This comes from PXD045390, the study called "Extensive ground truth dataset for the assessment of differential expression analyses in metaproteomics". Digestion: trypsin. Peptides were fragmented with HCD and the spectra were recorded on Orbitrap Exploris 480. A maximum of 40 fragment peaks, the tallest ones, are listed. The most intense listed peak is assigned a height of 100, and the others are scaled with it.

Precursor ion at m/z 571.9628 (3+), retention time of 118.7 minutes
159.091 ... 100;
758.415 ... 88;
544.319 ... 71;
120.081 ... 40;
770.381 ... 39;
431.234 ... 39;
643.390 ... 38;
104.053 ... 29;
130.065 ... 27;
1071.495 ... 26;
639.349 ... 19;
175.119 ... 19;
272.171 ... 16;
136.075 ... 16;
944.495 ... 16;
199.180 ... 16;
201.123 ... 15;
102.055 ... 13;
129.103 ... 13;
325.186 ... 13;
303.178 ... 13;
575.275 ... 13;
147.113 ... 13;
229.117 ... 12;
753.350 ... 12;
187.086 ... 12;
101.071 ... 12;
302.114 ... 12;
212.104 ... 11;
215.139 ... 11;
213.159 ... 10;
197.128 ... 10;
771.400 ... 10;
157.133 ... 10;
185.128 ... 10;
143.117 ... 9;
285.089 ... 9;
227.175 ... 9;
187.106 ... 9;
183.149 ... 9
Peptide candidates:
1) LPNISNMWDVIQQR	tentative
2) LPNLSNMWDVIQQR	tentative
Ion assignments for the leading candidate: 159.091 (W immonium) | 758.415 (y6) | 544.319 (y4) | 770.381 (b7) | 431.234 (y3) | 643.390 (y5) | 104.053 (M immonium) | 1071.495 (b9) | 639.349 (b6) | 175.119 (y1) | 944.495 (y7) | 201.123 (int(IS)) | 325.186 (b3) | 303.178 (y2) | 753.350 (b7-NH3) | 101.071 (Q immonium) | 302.114 (int(WD)) | 212.104 (int(PN)) | 213.159 (int(VI)) | 183.149 (a2)